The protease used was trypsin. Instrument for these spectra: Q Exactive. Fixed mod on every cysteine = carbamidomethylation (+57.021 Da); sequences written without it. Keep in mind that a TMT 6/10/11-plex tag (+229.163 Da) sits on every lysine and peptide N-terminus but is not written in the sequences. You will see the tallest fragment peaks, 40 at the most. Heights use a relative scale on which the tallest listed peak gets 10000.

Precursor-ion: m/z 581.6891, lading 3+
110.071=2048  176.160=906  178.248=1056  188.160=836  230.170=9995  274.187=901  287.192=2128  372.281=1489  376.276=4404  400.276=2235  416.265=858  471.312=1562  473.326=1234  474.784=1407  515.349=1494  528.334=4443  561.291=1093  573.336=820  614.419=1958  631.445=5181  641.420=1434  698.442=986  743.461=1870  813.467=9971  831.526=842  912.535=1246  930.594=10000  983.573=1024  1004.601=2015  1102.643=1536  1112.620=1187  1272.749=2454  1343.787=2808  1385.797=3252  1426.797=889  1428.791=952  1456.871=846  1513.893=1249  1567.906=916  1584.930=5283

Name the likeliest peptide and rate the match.
GLAGLGDVAEVRK
Reliability: firm, 99%
Could also be: none in contention

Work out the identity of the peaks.
y6+ at 930.594; cleaved tag at 230.170; b7+ at 813.467; y3+ at 631.445; b4+ at 528.334; y1+ at 376.276; y11+ at 1343.787; y10+ at 1272.749; b2+ at 400.276; b1+ at 287.192; y3-NH3+ at 614.419; y4-NH3+ at 743.461; b3+ at 471.312; y8+ at 1102.643; y2-NH3+ at 515.349; a2+ at 372.281; b5+ at 641.420; b8+ at 912.535; b10+ at 1112.620; b9+ at 983.573; b6+ at 698.442; y5++ at 416.265; y12+ at 1456.871; y5+ at 831.526

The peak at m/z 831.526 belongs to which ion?
It is y5+ at m/z 831.526: the last 5 residues (AEVRK), charge 1+.